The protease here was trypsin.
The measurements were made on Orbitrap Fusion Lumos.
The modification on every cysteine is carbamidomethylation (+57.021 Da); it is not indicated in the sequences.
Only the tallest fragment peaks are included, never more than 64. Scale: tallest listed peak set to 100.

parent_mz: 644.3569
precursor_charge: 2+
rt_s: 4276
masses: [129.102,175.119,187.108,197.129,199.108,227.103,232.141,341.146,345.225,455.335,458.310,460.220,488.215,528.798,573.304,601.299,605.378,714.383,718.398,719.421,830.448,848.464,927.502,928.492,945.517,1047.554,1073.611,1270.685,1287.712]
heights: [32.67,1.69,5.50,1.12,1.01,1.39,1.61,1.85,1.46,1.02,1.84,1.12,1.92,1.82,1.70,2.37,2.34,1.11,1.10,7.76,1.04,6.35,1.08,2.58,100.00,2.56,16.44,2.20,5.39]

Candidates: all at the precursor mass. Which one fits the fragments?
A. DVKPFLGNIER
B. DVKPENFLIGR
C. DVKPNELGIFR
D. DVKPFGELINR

B, that is, DVKPENFLIGR.

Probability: 99%
Annotation:
945.52: y8
1073.61: y9
719.42: y6
848.46: y7
187.11: a2
1287.71: precursor
928.49: y8-NH3
601.30: internal PENFL
605.38: y5
488.22: internal PENF
341.15: internal PEN
458.31: y4
175.12: y1
232.14: y2
345.23: y3
227.10: internal PE
714.38: internal PENFLI
927.50: y8-H2O
830.45: y7-H2O
199.11: internal PE-CO